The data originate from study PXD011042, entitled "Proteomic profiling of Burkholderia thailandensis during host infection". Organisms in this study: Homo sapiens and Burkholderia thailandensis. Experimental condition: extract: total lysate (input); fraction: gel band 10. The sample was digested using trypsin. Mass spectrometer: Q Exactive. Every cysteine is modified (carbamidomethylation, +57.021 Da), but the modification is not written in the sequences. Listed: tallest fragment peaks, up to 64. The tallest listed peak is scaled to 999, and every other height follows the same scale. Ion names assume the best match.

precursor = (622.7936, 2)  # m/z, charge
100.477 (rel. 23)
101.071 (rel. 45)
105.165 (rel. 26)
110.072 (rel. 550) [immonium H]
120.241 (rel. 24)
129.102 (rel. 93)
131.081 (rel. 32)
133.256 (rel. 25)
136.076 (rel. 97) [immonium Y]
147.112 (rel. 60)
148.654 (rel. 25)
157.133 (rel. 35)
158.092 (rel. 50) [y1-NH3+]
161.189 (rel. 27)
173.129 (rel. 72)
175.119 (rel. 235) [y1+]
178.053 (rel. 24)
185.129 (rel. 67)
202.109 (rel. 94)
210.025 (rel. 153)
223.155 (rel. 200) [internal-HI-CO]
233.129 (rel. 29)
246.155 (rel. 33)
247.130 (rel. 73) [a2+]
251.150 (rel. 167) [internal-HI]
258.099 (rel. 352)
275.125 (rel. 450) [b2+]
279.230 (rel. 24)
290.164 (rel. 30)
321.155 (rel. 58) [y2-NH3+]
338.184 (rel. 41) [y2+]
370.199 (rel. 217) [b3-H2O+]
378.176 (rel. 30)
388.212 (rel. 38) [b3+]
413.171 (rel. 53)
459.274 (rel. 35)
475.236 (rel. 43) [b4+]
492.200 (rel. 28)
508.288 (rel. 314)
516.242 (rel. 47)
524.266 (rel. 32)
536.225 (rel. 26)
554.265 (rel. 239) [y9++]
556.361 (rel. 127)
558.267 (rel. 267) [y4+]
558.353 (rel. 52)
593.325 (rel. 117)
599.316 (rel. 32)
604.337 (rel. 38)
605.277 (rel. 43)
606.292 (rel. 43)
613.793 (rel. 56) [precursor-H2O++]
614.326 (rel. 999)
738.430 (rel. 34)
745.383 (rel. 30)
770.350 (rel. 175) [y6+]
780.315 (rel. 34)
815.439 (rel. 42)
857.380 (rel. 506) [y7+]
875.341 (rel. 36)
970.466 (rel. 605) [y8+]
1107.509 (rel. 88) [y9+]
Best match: HHISPN[Deamidated]GYYR - 0.98
PTMs: deamidation on N6
Precursor error: -0.6 ppm
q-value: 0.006
From protein: Large ribosomal subunit protein bL32 (rpmF, Q2SXU9)
Taxon: Burkholderia thailandensis
Measured neutral mass: 1243.573 Da